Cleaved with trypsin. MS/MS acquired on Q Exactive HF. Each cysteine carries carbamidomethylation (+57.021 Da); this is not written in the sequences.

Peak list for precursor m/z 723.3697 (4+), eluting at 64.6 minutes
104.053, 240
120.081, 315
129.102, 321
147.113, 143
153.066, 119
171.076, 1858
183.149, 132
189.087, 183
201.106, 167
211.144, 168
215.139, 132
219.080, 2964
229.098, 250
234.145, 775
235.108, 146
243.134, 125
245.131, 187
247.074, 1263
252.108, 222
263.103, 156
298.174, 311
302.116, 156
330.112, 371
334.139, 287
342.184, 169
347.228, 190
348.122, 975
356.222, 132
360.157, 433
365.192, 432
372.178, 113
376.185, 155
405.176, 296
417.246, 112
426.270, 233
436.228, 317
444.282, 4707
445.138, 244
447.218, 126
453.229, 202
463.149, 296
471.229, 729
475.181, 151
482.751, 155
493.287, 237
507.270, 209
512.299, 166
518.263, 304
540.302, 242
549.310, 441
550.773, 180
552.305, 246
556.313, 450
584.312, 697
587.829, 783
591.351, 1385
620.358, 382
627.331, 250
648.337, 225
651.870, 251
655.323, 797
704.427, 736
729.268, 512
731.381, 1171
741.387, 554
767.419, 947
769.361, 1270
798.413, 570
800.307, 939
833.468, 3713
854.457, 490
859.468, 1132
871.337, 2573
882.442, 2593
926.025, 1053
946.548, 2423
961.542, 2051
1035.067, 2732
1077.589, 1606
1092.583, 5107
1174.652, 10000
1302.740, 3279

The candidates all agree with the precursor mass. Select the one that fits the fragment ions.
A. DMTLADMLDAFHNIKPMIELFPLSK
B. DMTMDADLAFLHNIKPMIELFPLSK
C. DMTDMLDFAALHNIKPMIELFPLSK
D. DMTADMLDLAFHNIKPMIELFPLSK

C = DMTDMLDFAALHNIKPMIELFPLSK.

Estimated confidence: 99%
Ions assigned:
104.053,immonium M
120.081,immonium F
129.102,y1-18
147.113,y1
183.149,internal PL-28
201.106,internal PM-28
211.144,internal PL
215.139,internal IE-28
219.080,a2
229.098,internal PM
234.145,y2
235.108,internal DF-28
243.134,internal IE
245.131,internal ML
247.074,b2
252.108,internal HN
263.103,internal DF
298.174,internal PLS
330.112,b3-18
334.139,internal DFA
342.184,internal PMI
347.228,y3
348.122,b3
360.157,internal DML
365.192,internal LHN
376.185,internal LDF
405.176,internal DFAA
417.246,y7^2+
426.270,y4-18
436.228,internal ALHN
444.282,y4
445.138,b4-18
447.218,internal LDFA
463.149,b4
475.181,internal DMLD
493.287,internal HNIK
556.313,y14^3+
584.312,internal PMIEL
587.829,y10^2+
591.351,y5
651.870,y11^2+
704.427,y6
731.381,internal PMIELF
833.468,y7
926.025,y16^2+
946.548,y8
961.542,y17^2+
1035.067,y18^2+
1077.589,y9
1092.583,y19^2+
1174.652,y10
1302.740,y11